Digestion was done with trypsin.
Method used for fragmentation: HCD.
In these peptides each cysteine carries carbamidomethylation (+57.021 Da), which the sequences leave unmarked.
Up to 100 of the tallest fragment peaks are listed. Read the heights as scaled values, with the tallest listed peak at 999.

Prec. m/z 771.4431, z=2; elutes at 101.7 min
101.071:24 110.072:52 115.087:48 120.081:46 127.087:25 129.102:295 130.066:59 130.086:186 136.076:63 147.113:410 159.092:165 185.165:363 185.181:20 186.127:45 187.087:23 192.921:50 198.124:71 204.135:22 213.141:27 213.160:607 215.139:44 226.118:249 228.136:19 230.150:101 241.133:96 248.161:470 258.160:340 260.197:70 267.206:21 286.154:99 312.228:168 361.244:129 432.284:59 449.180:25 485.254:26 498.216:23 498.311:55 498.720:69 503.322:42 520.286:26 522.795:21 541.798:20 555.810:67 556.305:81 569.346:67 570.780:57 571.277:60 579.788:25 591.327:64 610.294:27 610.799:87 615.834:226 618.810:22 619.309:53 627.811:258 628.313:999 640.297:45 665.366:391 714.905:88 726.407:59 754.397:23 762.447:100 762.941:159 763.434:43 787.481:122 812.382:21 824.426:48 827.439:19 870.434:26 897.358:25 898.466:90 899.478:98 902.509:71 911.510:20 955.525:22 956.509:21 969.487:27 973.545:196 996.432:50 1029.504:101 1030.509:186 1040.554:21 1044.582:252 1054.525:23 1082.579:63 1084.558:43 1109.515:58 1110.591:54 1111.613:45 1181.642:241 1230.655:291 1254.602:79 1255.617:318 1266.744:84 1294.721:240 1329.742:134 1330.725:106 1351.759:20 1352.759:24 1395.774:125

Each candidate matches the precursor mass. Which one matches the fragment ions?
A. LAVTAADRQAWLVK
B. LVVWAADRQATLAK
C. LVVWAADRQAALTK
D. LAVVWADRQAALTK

Select C (LVVWAADRQAALTK). Compare the matched b and y ions: 3 for A, 22 for B, 27 for C and 18 for D.

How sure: very strong, 99%
Peak assignments: 101.07 Imm-Q; 129.10 y1-H2O; 130.09 y1-NH3; 147.11 y1; 159.09 Imm-W; 185.17 a2; 213.16 b2; 215.14 int(LT); 230.15 y2-H2O; 248.16 y2; 258.16 int(VW-CO); 286.15 int(VW); 312.23 b3; 361.24 y3; 432.28 y4; 498.31 b4; 503.32 y5; 520.29 b9++; 522.80 y10++; 555.81 b10++; 569.35 b5; 591.33 b11++; 615.83 y11++; 665.37 y12++; 714.91 y13++; 762.45 prec-H2O++; 762.94 prec-NH3++; 787.48 y7; 902.51 y8; 911.51 b8; 955.53 y9-H2O; 956.51 y9-NH3; 973.55 y9; 1044.58 y10; 1110.59 b10; 1181.64 b11; 1230.66 y11; 1294.72 b12; 1329.74 y12; 1395.77 b13